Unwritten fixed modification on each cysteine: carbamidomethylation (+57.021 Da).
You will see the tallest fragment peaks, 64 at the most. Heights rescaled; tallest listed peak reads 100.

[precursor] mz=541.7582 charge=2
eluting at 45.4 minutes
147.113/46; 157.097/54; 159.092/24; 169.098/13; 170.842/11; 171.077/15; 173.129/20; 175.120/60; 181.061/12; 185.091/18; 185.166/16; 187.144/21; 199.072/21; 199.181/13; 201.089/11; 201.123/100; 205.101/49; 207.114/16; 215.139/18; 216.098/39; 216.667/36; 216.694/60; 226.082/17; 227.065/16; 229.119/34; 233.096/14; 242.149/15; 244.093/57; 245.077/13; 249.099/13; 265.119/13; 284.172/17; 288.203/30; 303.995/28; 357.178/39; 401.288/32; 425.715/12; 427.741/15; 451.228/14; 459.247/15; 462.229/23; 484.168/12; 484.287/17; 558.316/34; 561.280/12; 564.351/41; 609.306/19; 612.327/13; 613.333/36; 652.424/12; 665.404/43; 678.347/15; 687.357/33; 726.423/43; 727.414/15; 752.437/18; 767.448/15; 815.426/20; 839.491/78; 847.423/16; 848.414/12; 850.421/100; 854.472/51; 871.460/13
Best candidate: TMYEVFHR
Chance of being right: 98%
Molecular formula: C49H71N13O13S
Bonds covered: 5 of 7
Measured neutral mass: 1081.502 Da
Residues whose order the peaks leave open: T1-M2, F6-H7
Ions assigned: y1 = 175.120 | a2 = 205.101 | b2 = 233.096 | y6^2+ = 425.715 | y3 = 459.247 | y4 = 558.316 | y5 = 687.357 | y6 = 850.421

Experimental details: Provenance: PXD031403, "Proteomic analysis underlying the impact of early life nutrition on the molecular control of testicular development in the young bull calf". Organism of origin: Bos taurus. The protein sample was treated with trypsin for digestion. Fragment spectra were generated by HCD and measured on Q Exactive.